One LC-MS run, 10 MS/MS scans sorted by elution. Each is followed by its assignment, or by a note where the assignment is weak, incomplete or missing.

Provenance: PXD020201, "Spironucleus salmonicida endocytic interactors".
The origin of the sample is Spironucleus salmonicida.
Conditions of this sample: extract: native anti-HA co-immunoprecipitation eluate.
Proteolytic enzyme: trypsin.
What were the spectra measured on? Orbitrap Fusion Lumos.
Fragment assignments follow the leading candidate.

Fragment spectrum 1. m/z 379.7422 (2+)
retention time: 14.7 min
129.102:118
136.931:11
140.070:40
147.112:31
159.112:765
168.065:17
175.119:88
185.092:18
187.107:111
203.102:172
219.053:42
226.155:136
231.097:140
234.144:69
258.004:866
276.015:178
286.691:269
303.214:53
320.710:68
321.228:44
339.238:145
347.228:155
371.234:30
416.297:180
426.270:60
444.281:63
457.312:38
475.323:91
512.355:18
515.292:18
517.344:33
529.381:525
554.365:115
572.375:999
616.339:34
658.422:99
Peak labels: y1+ +K = 147.112; y2+ +S = 234.144; y3+ +L = 347.228; y4+ +K = 475.323; y5+ +P = 572.375; y5++ = 286.691; b2+ +SV = 187.107; y1-H2O+ = 129.102; y4-H2O+ = 457.312; y5-H2O+ = 554.365; a2+ = 159.112; internal-PK = 226.155; internal-PKL = 339.238; internal-PKLS = 426.270
Putative peptide: SVPKLSK (0.90)
Elemental formula: C34H63N9O10
Intensity explained: 53%
Bonds covered: 5 of 6
Measured neutral mass: 757.470 Da

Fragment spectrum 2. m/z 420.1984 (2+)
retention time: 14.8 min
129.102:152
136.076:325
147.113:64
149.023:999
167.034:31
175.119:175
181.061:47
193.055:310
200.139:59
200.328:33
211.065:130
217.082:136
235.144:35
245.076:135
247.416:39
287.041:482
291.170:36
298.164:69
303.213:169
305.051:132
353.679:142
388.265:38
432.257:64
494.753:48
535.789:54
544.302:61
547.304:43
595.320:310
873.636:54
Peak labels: nothing assigned
Putative peptide: no peptide assigned
Measured neutral mass: 838.382 Da

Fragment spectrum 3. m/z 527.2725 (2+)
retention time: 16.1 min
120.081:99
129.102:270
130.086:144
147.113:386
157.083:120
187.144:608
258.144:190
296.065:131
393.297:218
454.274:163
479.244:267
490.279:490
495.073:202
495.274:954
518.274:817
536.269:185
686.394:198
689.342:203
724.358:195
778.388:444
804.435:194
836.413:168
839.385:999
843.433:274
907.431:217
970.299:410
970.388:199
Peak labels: y1+ +K = 147.113; y4+ +PYE = 536.269; b4+ = 518.274; b6+ +PY = 778.388; b7+ +E = 907.431; y1-H2O+ = 129.102; y1-NH3+ = 130.086; y2-H2O+ = 258.144; b4-CH4SO+ = 454.274; b7-CH4SO+ = 843.433; a4+ = 490.279; precursor-CH4SO++ = 495.274
Putative peptide: RTM[+15.9949]IPYEK (0.75)
Measured neutral mass: 1052.530 Da

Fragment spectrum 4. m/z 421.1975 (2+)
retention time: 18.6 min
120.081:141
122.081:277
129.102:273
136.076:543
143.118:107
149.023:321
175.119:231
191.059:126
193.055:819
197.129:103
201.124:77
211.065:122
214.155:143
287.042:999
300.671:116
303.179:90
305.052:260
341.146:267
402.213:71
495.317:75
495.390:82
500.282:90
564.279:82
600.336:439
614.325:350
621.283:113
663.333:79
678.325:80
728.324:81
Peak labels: nothing assigned
Putative peptide: no reliable match
Measured neutral mass: 840.380 Da

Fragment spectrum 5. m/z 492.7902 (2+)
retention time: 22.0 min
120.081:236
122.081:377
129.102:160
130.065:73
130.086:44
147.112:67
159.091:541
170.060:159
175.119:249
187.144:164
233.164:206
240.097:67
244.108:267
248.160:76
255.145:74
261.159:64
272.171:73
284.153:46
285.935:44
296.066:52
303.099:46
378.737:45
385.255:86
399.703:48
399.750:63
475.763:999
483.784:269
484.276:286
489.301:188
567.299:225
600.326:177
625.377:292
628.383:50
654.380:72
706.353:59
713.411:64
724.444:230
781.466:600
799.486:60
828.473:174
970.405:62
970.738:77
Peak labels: y1+ +R = 175.119; y2+ +P = 272.171; y3+ +L = 385.255; y7++ = 399.750; b2+ +WG = 244.108; b5+ +VTR = 600.326; b6+ +L = 713.411; y2-NH3+ = 255.145; y5-NH3+ = 625.377; y6-NH3+ = 724.444; y7-NH3+ = 781.466; precursor-H2O++ = 483.784; precursor-NH3++ = 484.276; imm(W) = 159.091
Putative peptide: WGVTRLPR (0.90)
Elemental formula: C45H73N15O10
Intensity explained: 45%
Bonds covered: 5 of 7
Measured neutral mass: 983.566 Da

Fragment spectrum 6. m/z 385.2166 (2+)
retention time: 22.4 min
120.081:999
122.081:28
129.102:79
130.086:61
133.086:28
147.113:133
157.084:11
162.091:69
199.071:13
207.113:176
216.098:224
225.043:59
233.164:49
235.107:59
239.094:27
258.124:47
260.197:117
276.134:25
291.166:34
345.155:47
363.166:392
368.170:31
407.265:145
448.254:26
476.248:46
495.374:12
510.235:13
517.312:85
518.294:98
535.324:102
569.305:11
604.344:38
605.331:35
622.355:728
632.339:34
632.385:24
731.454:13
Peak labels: nothing assigned
Putative peptide: unassigned
Measured neutral mass: 768.419 Da

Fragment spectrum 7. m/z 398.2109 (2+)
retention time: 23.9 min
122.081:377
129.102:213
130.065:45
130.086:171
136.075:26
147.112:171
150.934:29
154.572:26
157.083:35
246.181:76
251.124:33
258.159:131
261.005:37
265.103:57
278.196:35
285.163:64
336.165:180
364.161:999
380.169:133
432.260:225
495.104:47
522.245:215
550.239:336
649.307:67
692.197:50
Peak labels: nothing assigned
Putative peptide: not identified
Measured neutral mass: 794.407 Da

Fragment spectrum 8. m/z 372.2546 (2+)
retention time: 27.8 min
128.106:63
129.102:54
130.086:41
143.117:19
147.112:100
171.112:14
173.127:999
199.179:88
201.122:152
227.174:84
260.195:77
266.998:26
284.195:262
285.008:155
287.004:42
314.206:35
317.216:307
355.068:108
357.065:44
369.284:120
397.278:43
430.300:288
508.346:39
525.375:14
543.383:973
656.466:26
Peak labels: y1+ +K = 147.112; y2+ +L = 260.195; y3+ +G = 317.216; y4+ +L = 430.300; y5+ +L = 543.383; y6+ +I = 656.466; b2+ +SI = 201.122; b3+ +L = 314.206; y1-H2O+ = 129.102; y1-NH3+ = 130.086; a2+ = 173.127; internal-LG-CO = 143.117; internal-LG = 171.112; internal-IL-CO = 199.179; internal-IL = 227.174; internal-LLG = 284.195; internal-ILLG = 397.278
Putative peptide: SILLGLK (0.90)
Elemental formula: C35H66N8O9
Intensity explained: 85%
Bonds covered: 6 of 6
Measured neutral mass: 742.495 Da

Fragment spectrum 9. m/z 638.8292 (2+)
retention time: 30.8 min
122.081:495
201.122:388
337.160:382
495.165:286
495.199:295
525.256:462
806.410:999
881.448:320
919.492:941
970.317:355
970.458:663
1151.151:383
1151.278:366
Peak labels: y7+ = 806.410; y8+ +L = 919.492; a2+ = 201.122
Putative peptide: DLELGNFEIAR (0.60)
Measured neutral mass: 1275.644 Da

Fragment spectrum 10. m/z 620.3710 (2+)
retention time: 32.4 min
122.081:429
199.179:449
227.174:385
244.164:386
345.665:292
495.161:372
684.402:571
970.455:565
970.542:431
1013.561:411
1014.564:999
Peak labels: y2+ +PK = 244.164; y6+ = 684.402; y9+ +EIS = 1013.561; b2+ +LL = 227.174; a2+ = 199.179
Putative peptide: LLEISPPFVPK (0.85)
Elemental formula: C61H98N12O15
Intensity explained: 42%
Bonds covered: 3 of 10
Measured neutral mass: 1238.727 Da